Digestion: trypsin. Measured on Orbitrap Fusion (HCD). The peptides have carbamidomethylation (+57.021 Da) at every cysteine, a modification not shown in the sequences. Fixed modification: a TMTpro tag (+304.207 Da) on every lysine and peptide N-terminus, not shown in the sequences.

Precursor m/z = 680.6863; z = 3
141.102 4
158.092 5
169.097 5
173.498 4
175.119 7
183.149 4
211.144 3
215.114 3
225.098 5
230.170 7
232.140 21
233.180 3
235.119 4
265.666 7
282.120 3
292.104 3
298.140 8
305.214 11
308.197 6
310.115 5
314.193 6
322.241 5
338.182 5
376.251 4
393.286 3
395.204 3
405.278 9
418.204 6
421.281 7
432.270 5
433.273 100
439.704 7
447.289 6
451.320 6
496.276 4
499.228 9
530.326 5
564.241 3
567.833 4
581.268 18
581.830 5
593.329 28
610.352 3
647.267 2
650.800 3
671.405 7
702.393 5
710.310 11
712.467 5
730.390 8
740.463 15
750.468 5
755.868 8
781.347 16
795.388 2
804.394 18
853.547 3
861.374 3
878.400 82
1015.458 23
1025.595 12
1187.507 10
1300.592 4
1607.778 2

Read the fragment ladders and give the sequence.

With a charge of 3+, the precursor at m/z 680.6863 amounts to 2039.037 Da as a neutral molecule.

y series | from C-terminus | start H2O + H+ (19.018):
y1 175.119: +156.101 = R
y2 232.140: +57.021 = G
y? 418.204: +186.064 = maybe W, or A + D, or E + G; order not shown
y? 581.268: +163.064 = Y
y? 710.310: +129.042 = E
y? 781.347: +71.037 = A
y? 878.400: +97.053 = P
y? 1015.458: +137.058 = H
y? 1187.507: +172.049 = maybe D + G; order not shown
y? 1300.592: +113.085 = L/I
y? 1607.778: +307.186 = a gap, left open
Delta mass, final y ion to intact peptide (MH+): 432.27 = Q with the terminal +304.21

b series, read from the N-terminus, beginning at a proton (1.007):
b1 433.273: +432.266 = Q with the terminal +304.21
b2 530.326: +97.053 = P
b4 740.463: +210.137 = maybe L/I + P; order not shown
b5 853.547: +113.084 = L/I
b7 1025.595: +172.048 = maybe D + G; order not shown

Putting the steps together: QP{210.137}L{172.048}HPAEY{186.064}GR. This is not a full sequence. L = Leu or Ile.

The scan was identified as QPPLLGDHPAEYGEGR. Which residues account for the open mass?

210.137 = PL (calculated 210.137)
172.048 = GD (calculated 172.048)
186.064 = GE (calculated 186.064)
The whole peptide comes to 2039.040 Da, against 2039.037 measured.

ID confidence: 99%
Ion assignments:
- y1, 175.119
- y2, 232.140
- y4, 418.204
- y5, 581.268
- y6, 710.310
- y7, 781.347
- y8, 878.400
- y8++, 439.704
- y9, 1015.458
- y11, 1187.507
- y12, 1300.592
- y12++, 650.800
- y14++, 755.868
- y15, 1607.778
- y15++, 804.394
- b1, 433.273
- b2, 530.326
- b4, 740.463
- b5, 853.547
- b7, 1025.595
- b8++, 581.830
- b11++, 730.390
- y1-NH3, 158.092
- y2-NH3, 215.114
- y5-NH3, 564.241
- y8-NH3, 861.374
- y9-H2O++, 499.228
- y15-H2O++, 795.388
- b3-NH3, 610.352
- a1, 405.278
- a4, 712.467
- internal-PA-CO, 141.102
- internal-PA, 169.097
- internal-PL-CO, 183.149
- internal-PL, 211.144
- internal-HP, 235.119
- internal-PAE, 298.140
- internal-PPL, 308.197
- internal-GDH, 310.115
- internal-PPLL, 421.281
- internal-PLLGD, 496.276
- internal-PPLLGD, 593.329
- internal-PAEYGE, 647.267
- intact tag, 305.214